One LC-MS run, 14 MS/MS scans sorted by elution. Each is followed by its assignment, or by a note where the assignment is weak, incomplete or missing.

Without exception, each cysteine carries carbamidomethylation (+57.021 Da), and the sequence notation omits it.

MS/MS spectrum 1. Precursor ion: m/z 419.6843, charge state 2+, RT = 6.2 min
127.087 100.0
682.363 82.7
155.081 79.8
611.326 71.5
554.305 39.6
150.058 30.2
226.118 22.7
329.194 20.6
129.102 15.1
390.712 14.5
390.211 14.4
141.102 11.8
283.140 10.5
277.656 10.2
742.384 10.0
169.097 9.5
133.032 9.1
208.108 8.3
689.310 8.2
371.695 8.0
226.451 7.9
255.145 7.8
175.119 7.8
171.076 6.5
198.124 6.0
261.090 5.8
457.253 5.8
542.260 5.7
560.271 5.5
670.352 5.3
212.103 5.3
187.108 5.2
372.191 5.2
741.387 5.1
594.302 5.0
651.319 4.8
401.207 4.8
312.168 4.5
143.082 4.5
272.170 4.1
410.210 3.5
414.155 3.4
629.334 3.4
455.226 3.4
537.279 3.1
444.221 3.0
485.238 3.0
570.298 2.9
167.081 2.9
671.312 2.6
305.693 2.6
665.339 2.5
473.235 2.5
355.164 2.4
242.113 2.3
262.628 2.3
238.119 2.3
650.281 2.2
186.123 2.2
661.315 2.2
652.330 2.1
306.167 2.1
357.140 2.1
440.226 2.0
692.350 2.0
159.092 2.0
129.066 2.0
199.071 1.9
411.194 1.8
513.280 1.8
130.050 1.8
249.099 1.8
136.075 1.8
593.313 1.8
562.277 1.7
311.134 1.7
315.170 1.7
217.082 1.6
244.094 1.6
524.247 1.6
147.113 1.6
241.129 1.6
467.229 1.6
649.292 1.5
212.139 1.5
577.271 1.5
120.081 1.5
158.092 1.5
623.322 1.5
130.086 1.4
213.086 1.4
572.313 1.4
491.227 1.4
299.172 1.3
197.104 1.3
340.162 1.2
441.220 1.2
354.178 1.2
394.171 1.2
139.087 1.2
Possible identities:
- KGGETSEM: fair
Ion assignments:
- 150.058: y(1)
- 169.097: b(2)-NH3
- 186.123: b(2)
- 226.118: b(3)-NH3
- 261.090: y(2)-H2O
- 354.178: b(4)-H2O
- 355.164: b(4)-NH3
- 372.191: b(4)
- 455.226: b(5)-H2O
- 473.235: b(5)
- 542.260: b(6)-H2O
- 560.271: b(6)
- 661.315: a(7)
- 689.310: b(7)

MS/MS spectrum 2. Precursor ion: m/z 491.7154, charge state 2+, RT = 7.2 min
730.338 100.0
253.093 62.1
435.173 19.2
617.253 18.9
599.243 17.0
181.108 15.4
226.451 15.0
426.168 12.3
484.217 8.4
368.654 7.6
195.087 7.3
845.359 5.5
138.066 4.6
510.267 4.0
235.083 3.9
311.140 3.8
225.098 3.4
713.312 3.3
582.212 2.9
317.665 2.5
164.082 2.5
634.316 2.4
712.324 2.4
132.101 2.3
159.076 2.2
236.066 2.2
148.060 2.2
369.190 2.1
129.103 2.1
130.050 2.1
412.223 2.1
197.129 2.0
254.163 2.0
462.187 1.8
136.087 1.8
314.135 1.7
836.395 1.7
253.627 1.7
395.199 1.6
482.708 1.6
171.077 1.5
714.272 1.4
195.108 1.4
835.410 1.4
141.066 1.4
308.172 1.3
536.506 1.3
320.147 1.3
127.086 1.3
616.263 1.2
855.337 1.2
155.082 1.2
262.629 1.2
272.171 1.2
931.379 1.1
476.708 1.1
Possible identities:
- HDPRDDDL: firm
PTMs: none
Theoretical neutral mass: 981.4152 Da
From protein: Collagen alpha-2(VI) chain (COL6A2, P12110)
Position in protein: 735-742
Species: Homo sapiens
Cleavage: one end was not made by the enzyme
Ion assignments:
- 132.101: y(1)
- 225.098: a(2)
- 235.083: b(2)-H2O
- 253.093: b(2)
- 253.627: b(4)^2
- 254.163: int PR
- 311.140: b(5)^2
- 368.654: b(6)^2
- 369.190: int DPR
- 426.168: b(7)^2
- 482.708: prec-H2O^2
- 484.217: int DPRD
- 599.243: int PRDDD
- 616.263: y(5)-NH3
- 712.324: y(6)-H2O
- 713.312: y(6)-NH3
- 730.338: y(6)
- 845.359: y(7)

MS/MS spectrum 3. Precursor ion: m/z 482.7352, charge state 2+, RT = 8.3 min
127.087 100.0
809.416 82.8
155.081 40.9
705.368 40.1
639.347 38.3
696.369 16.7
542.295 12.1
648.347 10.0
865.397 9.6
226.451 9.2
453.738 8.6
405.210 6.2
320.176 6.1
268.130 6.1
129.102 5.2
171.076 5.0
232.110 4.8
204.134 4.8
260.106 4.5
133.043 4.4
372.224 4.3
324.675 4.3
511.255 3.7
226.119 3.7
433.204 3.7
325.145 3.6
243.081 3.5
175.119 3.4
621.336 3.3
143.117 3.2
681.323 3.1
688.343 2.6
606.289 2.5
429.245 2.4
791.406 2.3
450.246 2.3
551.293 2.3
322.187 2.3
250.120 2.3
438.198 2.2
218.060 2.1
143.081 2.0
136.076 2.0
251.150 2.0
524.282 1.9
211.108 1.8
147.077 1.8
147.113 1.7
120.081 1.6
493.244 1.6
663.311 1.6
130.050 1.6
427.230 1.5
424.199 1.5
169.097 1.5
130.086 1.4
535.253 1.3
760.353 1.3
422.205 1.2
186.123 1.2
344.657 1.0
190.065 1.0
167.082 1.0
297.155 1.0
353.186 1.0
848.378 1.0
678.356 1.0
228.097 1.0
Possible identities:
- VCGPTQFR: firm
PTMs: only the fixed ones
Theoretical neutral mass: 963.4596 Da
From protein: Basement membrane-specific heparan sulfate proteoglycan core protein (HSPG2, P98160)
Position in protein: 367-374
Species: Homo sapiens
Cleavage: one end was not made by the enzyme
Ion assignments:
- 120.081: F immonium
- 133.043: C(cam) immonium
- 175.119: y(1)
- 232.110: a(2)
- 260.106: b(2)
- 322.187: y(2)
- 324.675: y(5)^2
- 353.186: y(6)^2
- 424.199: y(7)-H2O^2
- 433.204: y(7)^2
- 450.246: y(3)
- 551.293: y(4)
- 648.347: y(5)
- 688.343: y(6)-NH3
- 705.368: y(6)
- 848.378: y(7)-NH3
- 865.397: y(7)

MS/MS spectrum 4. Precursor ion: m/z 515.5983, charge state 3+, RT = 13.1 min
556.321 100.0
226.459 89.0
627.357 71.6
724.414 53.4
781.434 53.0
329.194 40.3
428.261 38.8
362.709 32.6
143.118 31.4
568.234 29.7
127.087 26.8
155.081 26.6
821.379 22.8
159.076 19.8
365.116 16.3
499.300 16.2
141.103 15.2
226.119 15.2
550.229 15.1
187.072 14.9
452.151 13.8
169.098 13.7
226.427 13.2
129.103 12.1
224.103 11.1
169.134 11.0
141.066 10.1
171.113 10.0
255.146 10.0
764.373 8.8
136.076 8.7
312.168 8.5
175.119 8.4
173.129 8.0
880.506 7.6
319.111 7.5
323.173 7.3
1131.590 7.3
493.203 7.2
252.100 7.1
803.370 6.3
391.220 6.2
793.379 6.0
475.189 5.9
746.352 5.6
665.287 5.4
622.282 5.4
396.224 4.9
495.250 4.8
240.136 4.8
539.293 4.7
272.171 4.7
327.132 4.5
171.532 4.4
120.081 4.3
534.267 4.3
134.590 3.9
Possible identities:
- GET(-18.01)GPSGPVGPAGAVGPR: fair
- GETGPS(-18.01)GPVGPAGAVGPR: speculative
From protein: Collagen alpha-2(I) chain (COL1A2, P08123)
Position in protein: 979-996
Species: Homo sapiens
Ion assignments, assuming the first:
- 127.087: int GP-CO
- 141.066: int T(-18.01)G
- 141.103: int PA-CO
- 143.118: int AV-CO
- 155.081: int GP
- 159.076: a(2)
- 169.098: int PA
- 171.113: int AV
- 175.119: y(1)
- 187.072: b(2)
- 226.119: int GPA
- 252.100: b(3)-H2O
- 255.146: y(2)-NH3
- 272.171: y(2)
- 312.168: y(3)-NH3
- 327.132: b(4)
- 329.194: y(3)
- 362.709: y(8)^2
- 391.220: y(9)^2
- 396.224: int PAGAV
- 428.261: y(4)
- 493.203: b(6)-H2O
- 499.300: y(5)
- 539.293: y(6)-NH3
- 550.229: b(7)-H2O
- 556.321: y(6)
- 568.234: b(7)
- 627.357: y(7)
- 665.287: b(8)
- 724.414: y(8)
- 746.352: b(9)-H2O
- 781.434: y(9)
- 793.379: a(10)
- 803.370: b(10)-H2O
- 821.379: b(10)
- 880.506: y(10)

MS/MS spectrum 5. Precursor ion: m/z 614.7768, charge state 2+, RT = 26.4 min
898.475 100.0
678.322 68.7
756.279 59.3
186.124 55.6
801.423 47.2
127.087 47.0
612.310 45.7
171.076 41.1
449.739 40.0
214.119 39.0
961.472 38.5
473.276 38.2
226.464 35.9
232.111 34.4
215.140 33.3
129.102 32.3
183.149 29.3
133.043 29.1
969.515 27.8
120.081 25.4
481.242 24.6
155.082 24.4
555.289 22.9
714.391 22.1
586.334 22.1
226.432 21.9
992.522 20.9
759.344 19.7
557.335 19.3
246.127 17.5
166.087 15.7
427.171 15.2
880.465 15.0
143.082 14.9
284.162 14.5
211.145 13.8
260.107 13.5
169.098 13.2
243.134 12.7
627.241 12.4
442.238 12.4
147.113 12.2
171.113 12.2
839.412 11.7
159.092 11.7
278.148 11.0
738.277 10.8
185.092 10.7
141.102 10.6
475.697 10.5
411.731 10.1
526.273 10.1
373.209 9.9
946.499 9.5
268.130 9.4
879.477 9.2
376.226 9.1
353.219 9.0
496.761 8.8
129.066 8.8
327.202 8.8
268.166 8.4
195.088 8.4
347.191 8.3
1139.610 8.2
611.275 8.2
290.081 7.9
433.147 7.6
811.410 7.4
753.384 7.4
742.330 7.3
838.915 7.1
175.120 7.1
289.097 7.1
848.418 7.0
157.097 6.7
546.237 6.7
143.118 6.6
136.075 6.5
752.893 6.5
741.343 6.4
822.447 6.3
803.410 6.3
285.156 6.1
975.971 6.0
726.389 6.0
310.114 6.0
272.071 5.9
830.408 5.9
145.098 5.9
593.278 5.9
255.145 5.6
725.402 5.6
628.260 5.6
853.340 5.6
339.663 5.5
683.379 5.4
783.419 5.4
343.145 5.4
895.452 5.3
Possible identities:
- GHDSTEEPPLF: good
PTMs: none
Theoretical neutral mass: 1227.5408 Da
From protein: Diamine oxidase [copper-containing] (AOC1, P19801)
Position in protein: 272-282
Species: Homo sapiens
Cleavage: one end was not made by the enzyme
Ion assignments:
- 120.081: F immonium
- 166.087: y(1)
- 195.088: b(2)
- 310.114: b(3)
- 376.226: y(3)
- 427.171: b(8)^2
- 473.276: y(4)
- 475.697: b(9)^2
- 627.241: b(6)
- 738.277: b(7)-H2O
- 756.279: b(7)
- 853.340: b(8)

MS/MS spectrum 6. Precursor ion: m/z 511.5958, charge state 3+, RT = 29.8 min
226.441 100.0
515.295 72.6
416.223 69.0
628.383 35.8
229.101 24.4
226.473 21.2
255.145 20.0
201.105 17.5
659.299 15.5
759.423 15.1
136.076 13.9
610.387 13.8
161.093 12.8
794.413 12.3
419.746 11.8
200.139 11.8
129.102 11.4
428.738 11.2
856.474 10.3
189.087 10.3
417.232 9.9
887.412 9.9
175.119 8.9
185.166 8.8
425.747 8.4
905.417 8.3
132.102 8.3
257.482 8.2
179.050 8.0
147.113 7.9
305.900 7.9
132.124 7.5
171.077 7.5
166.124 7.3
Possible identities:
- TSSSGLGSPMIVGSPR: good
PTMs: none
Theoretical neutral mass: 1531.7664 Da
From protein: Myeloid-associated differentiation marker (MYADM, Q96S97)
Position in protein: 15-30
Species: Homo sapiens
Cleavage: one end was not made by the enzyme
Ion assignments:
- 161.093: a(2)
- 171.077: b(2)-H2O
- 175.119: y(1)
- 189.087: b(2)
- 201.105: int PM-CO
- 229.101: int PM
- 255.145: y(2)-NH3
- 416.223: y(4)
- 428.738: y(8)^2
- 515.295: y(5)
- 628.383: y(6)
- 659.299: b(8)-H2O
- 759.423: y(7)
- 856.474: y(8)
- 905.417: b(10)

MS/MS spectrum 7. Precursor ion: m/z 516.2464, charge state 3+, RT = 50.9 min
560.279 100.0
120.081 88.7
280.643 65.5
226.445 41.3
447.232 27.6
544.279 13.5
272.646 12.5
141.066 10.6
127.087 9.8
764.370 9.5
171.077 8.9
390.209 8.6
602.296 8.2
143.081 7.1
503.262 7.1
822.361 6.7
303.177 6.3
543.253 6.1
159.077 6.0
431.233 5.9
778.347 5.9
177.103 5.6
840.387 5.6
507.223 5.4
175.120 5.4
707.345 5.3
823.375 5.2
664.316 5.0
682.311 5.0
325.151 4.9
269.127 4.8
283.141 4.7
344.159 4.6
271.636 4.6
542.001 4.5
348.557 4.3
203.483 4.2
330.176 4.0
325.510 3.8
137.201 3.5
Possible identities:
- GTQGPP(+15.99)GATGFP(+15.99)GSAGR: fair
Ion assignments:
- 120.081: F immonium
- 141.066: b(2)-H2O
- 143.081: int P(+15.99)G-CO
- 159.077: b(2)
- 171.077: int P(+15.99)G
- 175.120: y(1)
- 269.127: b(3)-H2O
- 271.636: y(6)-H2O^2
- 280.643: y(6)^2
- 283.141: int QGP
- 303.177: y(3)
- 325.151: int GPP(+15.99)G
- 344.159: b(4)
- 390.209: y(4)
- 447.232: y(5)
- 543.253: y(6)-NH3
- 560.279: y(6)
- 602.296: y(13)^2
- 682.311: b(8)
- 707.345: y(7)
- 764.370: y(8)
- 840.387: b(10)

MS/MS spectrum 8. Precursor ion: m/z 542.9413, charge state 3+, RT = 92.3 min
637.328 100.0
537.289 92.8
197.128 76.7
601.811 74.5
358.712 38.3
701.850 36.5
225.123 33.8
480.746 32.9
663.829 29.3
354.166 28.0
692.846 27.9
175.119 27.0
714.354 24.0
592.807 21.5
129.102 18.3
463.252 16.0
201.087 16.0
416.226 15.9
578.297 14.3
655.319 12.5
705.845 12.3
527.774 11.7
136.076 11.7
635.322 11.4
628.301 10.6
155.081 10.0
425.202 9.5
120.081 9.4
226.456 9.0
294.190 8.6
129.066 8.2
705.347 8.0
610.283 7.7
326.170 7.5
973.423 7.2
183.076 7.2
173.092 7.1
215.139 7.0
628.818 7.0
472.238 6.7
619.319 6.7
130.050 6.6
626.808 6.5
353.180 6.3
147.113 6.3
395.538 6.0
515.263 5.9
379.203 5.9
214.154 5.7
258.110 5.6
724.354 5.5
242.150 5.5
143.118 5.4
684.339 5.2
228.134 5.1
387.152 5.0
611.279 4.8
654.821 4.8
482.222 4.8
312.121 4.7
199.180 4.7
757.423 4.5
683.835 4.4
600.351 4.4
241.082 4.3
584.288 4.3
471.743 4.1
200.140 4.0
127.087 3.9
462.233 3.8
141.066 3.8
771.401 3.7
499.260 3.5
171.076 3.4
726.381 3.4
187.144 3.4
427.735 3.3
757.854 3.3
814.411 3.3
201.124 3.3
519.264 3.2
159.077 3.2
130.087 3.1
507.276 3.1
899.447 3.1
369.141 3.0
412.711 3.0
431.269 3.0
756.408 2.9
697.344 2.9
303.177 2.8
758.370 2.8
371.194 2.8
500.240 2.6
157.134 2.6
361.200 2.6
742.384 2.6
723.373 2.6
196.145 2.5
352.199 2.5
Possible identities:
- E(-18.01)LEAELEDERKQR: tentative
- ELE(-18.01)AELEDERKQR: speculative
From protein: Myosin-10 (MYH10, P35580)
Position in protein: 1600-1612
Species: Homo sapiens
Ion assignments, assuming the first:
- 173.092: int EA-CO
- 175.119: y(1)
- 183.076: int EA-H2O
- 197.128: a(2)
- 201.087: int EA
- 225.123: b(2)
- 294.190: y(4)^2
- 303.177: y(2)
- 326.170: a(3)
- 354.166: b(3)
- 358.712: y(5)^2
- 416.226: y(6)^2
- 425.202: b(4)
- 431.269: y(3)
- 471.743: y(7)-H2O^2
- 472.238: y(7)-NH3^2
- 480.746: y(7)^2
- 537.289: y(8)^2
- 592.807: y(9)-H2O^2
- 601.811: y(9)^2
- 628.818: y(10)-NH3^2
- 637.328: y(10)^2
- 692.846: y(11)-H2O^2
- 701.850: y(11)^2
- 814.411: y(6)-NH3

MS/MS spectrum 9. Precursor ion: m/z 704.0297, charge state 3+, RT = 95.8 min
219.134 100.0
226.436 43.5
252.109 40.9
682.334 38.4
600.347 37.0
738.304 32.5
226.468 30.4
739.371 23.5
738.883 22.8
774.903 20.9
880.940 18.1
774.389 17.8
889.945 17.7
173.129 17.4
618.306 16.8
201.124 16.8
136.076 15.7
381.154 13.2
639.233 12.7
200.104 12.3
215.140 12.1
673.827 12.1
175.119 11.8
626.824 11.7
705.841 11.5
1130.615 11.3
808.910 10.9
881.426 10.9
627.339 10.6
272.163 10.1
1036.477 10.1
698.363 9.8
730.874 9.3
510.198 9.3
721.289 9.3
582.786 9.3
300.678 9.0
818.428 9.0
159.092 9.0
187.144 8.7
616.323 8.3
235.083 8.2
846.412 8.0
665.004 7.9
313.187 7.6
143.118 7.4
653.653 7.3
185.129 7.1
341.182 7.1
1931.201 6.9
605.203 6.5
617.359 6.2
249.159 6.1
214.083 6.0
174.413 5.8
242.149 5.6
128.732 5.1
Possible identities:
- NHEEEVKGLQAQIASSGLTV: firm
PTMs: none
Theoretical neutral mass: 2109.0702 Da
From protein: Keratin, type I cytoskeletal 18 (KRT18, P05783)
Position in protein: 216-235
Species: Homo sapiens
Cleavage: one end was not made by the enzyme
Ion assignments:
- 185.129: int IA
- 187.144: int LT-CO
- 200.104: int QA
- 201.124: y(2)-H2O
- 215.140: int LT
- 219.134: y(2)
- 235.083: b(2)-NH3
- 242.149: int LQ
- 252.109: b(2)
- 272.163: int IAS
- 313.187: int LQA
- 381.154: b(3)
- 510.198: b(4)
- 582.786: b(10)^2
- 616.323: y(7)-H2O
- 618.306: b(11)^2
- 639.233: b(5)
- 673.827: b(12)-NH3^2
- 682.334: b(12)^2
- 698.363: prec-NH3^3
- 721.289: b(6)-NH3
- 738.304: b(6)
- 738.883: b(13)^2
- 774.389: b(14)^2
- 808.910: b(15)-H2O^2
- 880.940: b(17)-H2O^2
- 881.426: b(17)-NH3^2
- 889.945: b(17)^2

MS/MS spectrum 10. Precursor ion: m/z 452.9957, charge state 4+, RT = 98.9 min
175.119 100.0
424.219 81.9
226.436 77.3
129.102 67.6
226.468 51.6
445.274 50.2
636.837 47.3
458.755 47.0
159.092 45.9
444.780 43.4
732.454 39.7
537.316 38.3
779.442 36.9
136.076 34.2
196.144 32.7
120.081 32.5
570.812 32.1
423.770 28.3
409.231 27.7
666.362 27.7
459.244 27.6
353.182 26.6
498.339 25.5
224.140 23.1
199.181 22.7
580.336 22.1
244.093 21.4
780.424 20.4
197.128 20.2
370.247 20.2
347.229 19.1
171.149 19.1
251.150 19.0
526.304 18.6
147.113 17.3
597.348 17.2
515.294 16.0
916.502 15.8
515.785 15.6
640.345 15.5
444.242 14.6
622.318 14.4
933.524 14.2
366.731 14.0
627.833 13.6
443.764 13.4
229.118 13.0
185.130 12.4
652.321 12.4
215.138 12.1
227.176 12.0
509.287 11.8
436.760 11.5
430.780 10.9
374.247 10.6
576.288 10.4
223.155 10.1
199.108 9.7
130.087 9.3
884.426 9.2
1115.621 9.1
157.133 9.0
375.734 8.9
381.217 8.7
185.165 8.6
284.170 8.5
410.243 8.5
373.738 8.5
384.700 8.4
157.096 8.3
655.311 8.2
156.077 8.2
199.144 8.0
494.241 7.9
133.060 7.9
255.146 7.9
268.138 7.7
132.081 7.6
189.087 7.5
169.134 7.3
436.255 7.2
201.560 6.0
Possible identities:
- QLEAID(-18.01)QLHLEYAKR: tentative
- QLE(-18.01)AIDQLHLEYAKR: speculative
From protein: Alpha-actinin-4 (ACTN4, O43707)
Position in protein: 522-536
Species: Homo sapiens
Ion assignments, assuming the first:
- 136.076: Y immonium
- 175.119: y(1)
- 224.140: b(2)-H2O
- 353.182: b(3)-H2O
- 374.247: y(3)
- 381.217: y(6)-H2O^2
- 424.219: b(4)-H2O
- 458.755: y(7)^2
- 515.294: y(8)^2
- 537.316: y(4)
- 570.812: y(9)-NH3^2
- 627.833: y(10)^2
- 636.837: b(11)^2
- 652.321: b(6)
- 666.362: y(5)
- 779.442: y(6)
- 916.502: y(7)

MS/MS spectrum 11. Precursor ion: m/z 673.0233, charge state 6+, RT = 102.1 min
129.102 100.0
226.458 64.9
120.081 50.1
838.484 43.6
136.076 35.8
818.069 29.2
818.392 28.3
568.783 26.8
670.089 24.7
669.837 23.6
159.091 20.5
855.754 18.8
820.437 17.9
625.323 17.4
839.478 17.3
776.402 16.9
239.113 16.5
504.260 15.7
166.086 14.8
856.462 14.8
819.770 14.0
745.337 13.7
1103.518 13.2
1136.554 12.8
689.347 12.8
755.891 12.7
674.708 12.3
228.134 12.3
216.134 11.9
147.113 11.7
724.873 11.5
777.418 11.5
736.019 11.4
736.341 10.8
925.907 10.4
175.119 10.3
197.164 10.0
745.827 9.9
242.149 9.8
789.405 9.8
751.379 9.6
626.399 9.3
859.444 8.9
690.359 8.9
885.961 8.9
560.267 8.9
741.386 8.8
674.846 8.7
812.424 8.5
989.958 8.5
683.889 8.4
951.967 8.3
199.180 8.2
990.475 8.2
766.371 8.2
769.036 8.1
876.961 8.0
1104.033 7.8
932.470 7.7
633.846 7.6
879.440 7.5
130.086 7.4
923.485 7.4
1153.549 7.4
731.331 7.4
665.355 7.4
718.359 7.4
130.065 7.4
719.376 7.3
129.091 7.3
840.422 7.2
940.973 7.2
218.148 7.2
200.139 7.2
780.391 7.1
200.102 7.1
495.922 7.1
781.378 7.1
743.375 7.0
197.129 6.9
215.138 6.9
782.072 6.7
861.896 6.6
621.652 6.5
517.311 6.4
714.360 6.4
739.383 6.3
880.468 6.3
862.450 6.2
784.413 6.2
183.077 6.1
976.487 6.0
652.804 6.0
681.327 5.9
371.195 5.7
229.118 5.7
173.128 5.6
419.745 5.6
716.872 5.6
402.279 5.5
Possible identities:
- KLHEEEIQELQAQIQEQHVQIDVDVSKPDLT(-18.01)AALR: speculative
Ion assignments:
- 175.119: y(1)
- 419.745: y(8)^2
- 504.260: b(8)^2
- 560.267: b(9)-NH3^2
- 568.783: b(9)^2
- 625.323: b(10)^2
- 626.399: y(6)
- 683.889: y(13)^2
- 689.347: b(11)^2
- 724.873: b(12)^2
- 739.383: y(20)^3
- 766.371: b(6)
- 780.391: b(13)-NH3^2
- 782.072: y(21)^3
- 819.770: y(22)^3
- 838.484: y(8)
- 862.450: y(23)^3
- 879.440: b(7)
- 990.475: b(8)-NH3
- 1136.554: b(9)

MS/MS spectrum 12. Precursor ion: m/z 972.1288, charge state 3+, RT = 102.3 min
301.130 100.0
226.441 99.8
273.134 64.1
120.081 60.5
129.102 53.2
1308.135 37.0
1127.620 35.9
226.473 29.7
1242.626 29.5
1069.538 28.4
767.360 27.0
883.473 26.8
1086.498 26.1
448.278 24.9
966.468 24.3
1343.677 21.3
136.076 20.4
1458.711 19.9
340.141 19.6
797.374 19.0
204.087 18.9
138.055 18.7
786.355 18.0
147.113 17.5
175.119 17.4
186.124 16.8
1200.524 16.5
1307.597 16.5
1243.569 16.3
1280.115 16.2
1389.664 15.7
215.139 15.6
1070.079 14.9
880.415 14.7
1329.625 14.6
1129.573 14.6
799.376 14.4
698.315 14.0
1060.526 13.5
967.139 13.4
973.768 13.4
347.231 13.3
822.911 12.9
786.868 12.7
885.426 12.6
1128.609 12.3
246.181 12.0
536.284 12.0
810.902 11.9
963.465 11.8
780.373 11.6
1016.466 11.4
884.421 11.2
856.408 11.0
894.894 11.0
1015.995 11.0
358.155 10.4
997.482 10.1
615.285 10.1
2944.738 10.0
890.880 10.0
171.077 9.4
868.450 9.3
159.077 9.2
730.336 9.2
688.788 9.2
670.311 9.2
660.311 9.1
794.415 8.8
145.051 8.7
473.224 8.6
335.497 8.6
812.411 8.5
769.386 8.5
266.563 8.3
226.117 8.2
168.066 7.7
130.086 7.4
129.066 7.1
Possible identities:
- HYGPGWVSMANAGKDTN(+0.98)GSQFFITTVK: firm
PTMs: deamidation on N17
Theoretical neutral mass: 2913.3756 Da
From protein: Peptidyl-prolyl cis-trans isomerase B (PPIB, P23284)
Position in protein: 132-158
Species: Homo sapiens
Ion assignments:
- 120.081: F immonium
- 129.066: int AG
- 129.102: y(1)-H2O
- 130.086: y(1)-NH3
- 136.076: Y immonium
- 147.113: y(1)
- 186.124: int GK
- 215.139: int IT
- 246.181: y(2)
- 273.134: a(2)
- 301.130: b(2)
- 340.141: b(3)-H2O
- 347.231: y(3)
- 358.155: b(3)
- 448.278: y(4)
- 536.284: int QFFI
- 670.311: a(6)
- 698.315: b(6)
- 786.355: b(15)^2
- 797.374: b(7)
- 856.408: a(8)
- 884.421: b(8)
- 885.426: b(8) 13C
- 966.468: prec-NH3^3
- 1015.995: y(19)^2
- 1086.498: b(10)
- 1127.620: y(10)
- 1200.524: b(11)
- 1242.626: y(11)
- 1343.677: y(12)
- 1458.711: y(13)

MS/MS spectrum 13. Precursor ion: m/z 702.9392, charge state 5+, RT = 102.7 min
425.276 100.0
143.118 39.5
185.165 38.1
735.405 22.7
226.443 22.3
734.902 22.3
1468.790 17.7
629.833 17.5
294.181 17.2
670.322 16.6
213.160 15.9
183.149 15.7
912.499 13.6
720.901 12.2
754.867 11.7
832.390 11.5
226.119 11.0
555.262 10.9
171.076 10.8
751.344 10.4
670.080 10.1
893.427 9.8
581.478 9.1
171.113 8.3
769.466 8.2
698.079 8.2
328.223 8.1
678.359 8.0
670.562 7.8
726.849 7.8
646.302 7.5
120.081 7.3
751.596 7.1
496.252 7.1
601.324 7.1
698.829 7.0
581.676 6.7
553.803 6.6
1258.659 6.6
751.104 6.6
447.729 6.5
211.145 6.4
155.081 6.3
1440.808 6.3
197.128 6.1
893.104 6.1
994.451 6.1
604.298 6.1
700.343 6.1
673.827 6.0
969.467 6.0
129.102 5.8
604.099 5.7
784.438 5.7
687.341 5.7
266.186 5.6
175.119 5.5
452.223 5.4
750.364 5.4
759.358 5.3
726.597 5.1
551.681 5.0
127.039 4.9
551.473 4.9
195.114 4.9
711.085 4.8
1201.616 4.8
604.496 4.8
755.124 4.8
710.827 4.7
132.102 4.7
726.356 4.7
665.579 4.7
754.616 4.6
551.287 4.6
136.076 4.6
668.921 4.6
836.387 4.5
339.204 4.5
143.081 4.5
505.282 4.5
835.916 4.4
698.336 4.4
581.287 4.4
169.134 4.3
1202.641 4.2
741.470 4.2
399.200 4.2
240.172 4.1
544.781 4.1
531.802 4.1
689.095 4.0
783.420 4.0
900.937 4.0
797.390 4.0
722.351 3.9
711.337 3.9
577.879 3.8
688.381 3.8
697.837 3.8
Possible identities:
- GEN(+0.98)GVPGQPGIKGDRGFPGEM(+15.99)GPIGPPGPQGPPGER isolated at M+1: speculative
- GENGVPGQPGIKGDRGFP(+15.99)GEMGPIGPPGPQGPPGER isolated at M+2: speculative
- GENGVP(+15.99)GQPGIKGDRGFPGEMGPIGPPGPQGPPGER isolated at M+2: speculative
- GENGVPGQP(+15.99)GIKGDRGFPGEMGPIGPPGPQGPPGER isolated at M+2: speculative
Ion assignments, assuming the first:
- 120.081: F immonium
- 175.119: y(1)
- 447.729: y(9)^2
- 496.252: y(10)^2
- 544.781: y(11)^2
- 629.833: y(13)^2
- 678.359: y(14)^2
- 1258.659: y(13)

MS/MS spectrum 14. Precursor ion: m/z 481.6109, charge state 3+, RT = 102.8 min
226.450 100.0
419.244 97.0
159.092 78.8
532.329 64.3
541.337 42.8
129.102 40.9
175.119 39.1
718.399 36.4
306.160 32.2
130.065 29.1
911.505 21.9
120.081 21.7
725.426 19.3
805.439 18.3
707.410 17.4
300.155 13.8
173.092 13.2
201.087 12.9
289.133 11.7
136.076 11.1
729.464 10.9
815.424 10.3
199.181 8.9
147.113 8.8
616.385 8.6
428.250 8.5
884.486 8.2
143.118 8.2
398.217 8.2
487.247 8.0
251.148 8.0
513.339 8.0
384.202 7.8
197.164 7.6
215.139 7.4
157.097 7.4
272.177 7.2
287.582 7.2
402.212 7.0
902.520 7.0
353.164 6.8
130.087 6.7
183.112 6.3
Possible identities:
- KLGELPSWILMR: firm
PTMs: none
Theoretical neutral mass: 1441.8115 Da
From protein: ATP synthase F(0) complex subunit f, mitochondrial (ATP5MF, P56134)
Position in protein: 22-33
Species: Homo sapiens
Cleavage: one end was not made by the enzyme
Ion assignments:
- 159.092: W immonium
- 175.119: y(1)
- 289.133: y(2)-NH3
- 300.155: int LGE
- 306.160: y(2)
- 402.212: y(3)-NH3
- 419.244: y(3)
- 428.250: b(4)
- 513.339: a(5)
- 532.329: y(4)
- 541.337: b(5)
- 707.410: b(7)-H2O
- 718.399: y(5)
- 725.426: b(7)
- 805.439: y(6)
- 884.486: y(7)-H2O
- 911.505: b(8)

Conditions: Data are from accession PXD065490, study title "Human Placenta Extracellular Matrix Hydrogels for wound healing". The sample is from Homo sapiens. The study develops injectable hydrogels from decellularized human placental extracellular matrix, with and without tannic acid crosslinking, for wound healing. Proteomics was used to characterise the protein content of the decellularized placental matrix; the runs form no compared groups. Sample details: material: decellularized placental extracellular matrix. Digestion of the proteins employed trypsin. Tandem mass spectra were obtained on Orbitrap Exploris 480.